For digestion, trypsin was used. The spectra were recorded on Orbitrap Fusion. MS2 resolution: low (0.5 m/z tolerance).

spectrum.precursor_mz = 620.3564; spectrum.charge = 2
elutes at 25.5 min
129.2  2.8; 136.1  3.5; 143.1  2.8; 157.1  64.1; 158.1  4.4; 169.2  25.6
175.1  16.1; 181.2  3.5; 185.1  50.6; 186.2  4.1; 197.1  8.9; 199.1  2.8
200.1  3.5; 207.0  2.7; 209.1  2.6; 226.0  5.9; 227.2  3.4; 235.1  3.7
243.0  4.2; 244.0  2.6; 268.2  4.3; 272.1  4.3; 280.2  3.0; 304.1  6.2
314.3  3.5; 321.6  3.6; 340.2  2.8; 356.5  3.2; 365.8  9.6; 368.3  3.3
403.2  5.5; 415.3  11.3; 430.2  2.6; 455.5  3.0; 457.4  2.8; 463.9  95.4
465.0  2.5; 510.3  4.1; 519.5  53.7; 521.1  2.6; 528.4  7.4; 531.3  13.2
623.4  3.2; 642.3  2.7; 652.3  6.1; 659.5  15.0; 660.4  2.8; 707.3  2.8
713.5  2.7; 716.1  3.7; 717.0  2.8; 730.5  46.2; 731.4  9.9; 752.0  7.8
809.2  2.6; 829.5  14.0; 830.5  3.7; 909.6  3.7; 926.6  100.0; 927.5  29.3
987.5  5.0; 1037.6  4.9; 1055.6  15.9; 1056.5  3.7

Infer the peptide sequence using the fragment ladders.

With m/z 620.3564 and charge 2+, the precursor has a neutral mass of 1238.698 Da.

y-ion series, C-terminus onward, starting at 19.018 (water plus a proton):
y1 175.1: +156.1 = R
y2 304.1: +129.0 = E
y3 403.2: +99.1 = V
y4 531.3: +128.1 = K/Q
y5 659.5: +128.2 = K/Q
y6 730.5: +71.0 = A
y7 829.5: +99.0 = V
y8 926.6: +97.1 = P
y9 1055.6: +129.0 = E
Delta (MH+ - last y): 184.1 = possibly A + L/I, or P + S

b series read N-terminus first; origin at a proton (1.007):
b2 185.1: +184.1 = possibly A + L/I, or P + S
b3 314.3: +129.2 = E
b5 510.3: +196.0 = possibly P + V

Together the steps give (184.1 Da)EPVA(K/Q)(K/Q)VER, with each open stretch written as its mass.

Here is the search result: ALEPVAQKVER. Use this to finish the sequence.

Gap 184.1 -> AL (184.121)
The whole peptide comes to 1238.698 Da, against 1238.698 measured.

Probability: 99%
Peaks accounted for: a2 or y1-H2O 157.1 | y1 175.1 | b2 185.1 | y2 304.1 | b3 314.3 | y6^2+ 365.8 | y3 403.2 | y7^2+ 415.3 | y8^2+ 463.9 | b5 510.3 | y9-H2O^2+ 519.5 | y9^2+ 528.4 | y4 531.3 | y5-NH3 642.3 | y5 659.5 | y5 iso1 660.4 | y6 730.5 | y6 iso1 731.4 | y7 829.5 | y7 iso1 830.5 | y8-NH3 909.6 | y8 926.6 | y8 iso1 927.5 | y9 1055.6 | y9 iso1 1056.5